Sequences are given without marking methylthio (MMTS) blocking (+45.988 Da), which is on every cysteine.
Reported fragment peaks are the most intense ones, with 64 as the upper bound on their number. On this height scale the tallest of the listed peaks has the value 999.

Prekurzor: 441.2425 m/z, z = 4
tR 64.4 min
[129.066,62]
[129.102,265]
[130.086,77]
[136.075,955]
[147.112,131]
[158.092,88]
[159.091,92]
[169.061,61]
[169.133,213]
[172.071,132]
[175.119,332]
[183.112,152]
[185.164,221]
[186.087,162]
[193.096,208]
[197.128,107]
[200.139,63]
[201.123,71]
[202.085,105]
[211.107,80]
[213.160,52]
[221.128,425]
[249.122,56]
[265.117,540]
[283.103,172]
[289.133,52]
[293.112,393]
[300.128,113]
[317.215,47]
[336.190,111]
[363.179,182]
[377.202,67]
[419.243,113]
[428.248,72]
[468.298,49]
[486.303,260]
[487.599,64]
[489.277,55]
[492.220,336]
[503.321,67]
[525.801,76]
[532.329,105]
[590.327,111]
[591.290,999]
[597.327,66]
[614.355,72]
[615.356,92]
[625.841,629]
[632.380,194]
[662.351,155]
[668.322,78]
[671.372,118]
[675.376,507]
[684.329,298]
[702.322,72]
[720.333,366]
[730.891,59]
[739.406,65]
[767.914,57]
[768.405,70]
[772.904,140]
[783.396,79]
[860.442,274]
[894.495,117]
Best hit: INGQVAERPQHLIMR [secure]
Elemental formula: C75H128N26O21S
Calculated monoisotopic mass: 1760.9468 Da
Error: -3.3 ppm
Share of listed intensity explained: 24%
Backbone bonds with an ion: 10 of 14
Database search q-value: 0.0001
From protein: Ribonucleoside-diphosphate reductase large chain 1 (RNR1, P21524)
Residues: 159-173
Protein's organism: Saccharomyces cerevisiae
Ion assignments:
* 625.841 = y10++
* 675.376 = y11++
* 175.119 = y1
* 363.179 = int. PQH
* 894.495 = y7
* 419.243 = y3
* 300.128 = int. NGQ
* 590.327 = y9++
* 532.329 = y4
* 158.092 = y1-NH3
* 211.107 = b2-NH3
* 525.801 = y8++
* 739.406 = y12++
* 200.139 = a2
* 730.891 = y12-NH3++
* 767.914 = y13++
* 289.133 = y2-NH3

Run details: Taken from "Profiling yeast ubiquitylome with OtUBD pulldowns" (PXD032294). Taxon: Saccharomyces cerevisiae. Sample conditions: material: whole cell lysate, affinity pulldown eluate; medium: YPD; time: mid-exponential phase. Enzyme: trypsin. Spectra were acquired on Q Exactive.